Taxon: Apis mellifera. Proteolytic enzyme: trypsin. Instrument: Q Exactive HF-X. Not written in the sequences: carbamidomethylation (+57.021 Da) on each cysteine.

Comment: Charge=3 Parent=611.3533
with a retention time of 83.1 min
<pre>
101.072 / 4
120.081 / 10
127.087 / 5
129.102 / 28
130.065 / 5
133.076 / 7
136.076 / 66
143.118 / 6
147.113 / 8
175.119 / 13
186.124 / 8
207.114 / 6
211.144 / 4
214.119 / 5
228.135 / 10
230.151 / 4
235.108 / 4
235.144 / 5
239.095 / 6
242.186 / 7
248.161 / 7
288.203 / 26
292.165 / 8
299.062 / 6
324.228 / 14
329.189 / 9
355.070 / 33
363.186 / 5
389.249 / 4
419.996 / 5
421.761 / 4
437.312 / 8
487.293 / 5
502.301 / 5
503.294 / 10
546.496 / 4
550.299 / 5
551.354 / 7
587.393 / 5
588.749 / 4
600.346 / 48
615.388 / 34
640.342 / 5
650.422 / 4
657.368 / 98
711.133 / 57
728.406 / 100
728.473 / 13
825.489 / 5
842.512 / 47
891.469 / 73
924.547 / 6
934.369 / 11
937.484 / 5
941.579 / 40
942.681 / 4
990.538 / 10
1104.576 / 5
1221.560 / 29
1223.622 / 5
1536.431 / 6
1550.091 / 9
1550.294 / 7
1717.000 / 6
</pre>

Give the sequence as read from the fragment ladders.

Precursor record: m/z 611.3533 | charge 3+ | neutral mass 1831.038 Da.

y-ion ladder, read starting at the C-terminus, from H2O plus a proton (19.018):
y1 175.119: +156.101 = R
y2 288.203: +113.084 = L/I
y3 389.249: +101.046 = T
y4 503.294: +114.045 = N
y5 600.346: +97.052 = P
y6 657.368: +57.022 = G
y7 728.406: +71.038 = A
y8 891.469: +163.063 = Y
y9 990.538: +99.069 = V
y10 1104.576: +114.038 = N
MH+ exceeds the last y ion by 727.47, corresponding to an open gap

From a start of one proton (1.007), the b ions read from the N-terminal end:
b2 292.165: +291.158 = possibly K + Y (order not shown)
b4 502.301: +210.136 = possibly L/I + P (order not shown)
b5 615.388: +113.087 = L/I
b6 728.473: +113.085 = L/I
b7 842.512: +114.039 = N
b8 941.579: +99.067 = V

Combined: [291.158 Da][210.136 Da]LLNVYAGPNTLR. These steps give only the mass of each gap. Mass does not tell L from I, so L stands for either.

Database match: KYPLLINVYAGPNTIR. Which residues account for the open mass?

KY accounts for the 291.158 gap (calc. 291.158).
PL accounts for the 210.136 gap (calc. 210.137).
The peptide's calculated mass is 1831.036 Da.

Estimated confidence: 99%
Peak assignments: y1 +R = 175.119 | y2 +I = 288.203 | y3 +T = 389.249 | y4 +N = 503.294 | y5 +P = 600.346 | y6 +G = 657.368 | y6(2+) = 329.189 | y7 +A = 728.406 | y8 +Y = 891.469 | y9 +V = 990.538 | y10 +N = 1104.576 | b2 +KY = 292.165 | b4 +PL = 502.301 | b5 +L = 615.388 | b6 +I = 728.473 | b7 +N = 842.512 | b7(2+) = 421.761 | b8 +V = 941.579 | y3-18(2+) = 186.124 | y6-17 = 640.342 | b7-17 = 825.489 | b8-17 = 924.547 | a5 = 587.393 | int YA-28 = 207.114 | int PL = 211.144 | int NV = 214.119 | int IN = 228.135 | int YA = 235.108 | int PLL = 324.228 | int PLLI = 437.312 | int YPLL = 487.293 | int PLLIN = 551.354 | int PLLINV = 650.422 | Y immonium = 136.076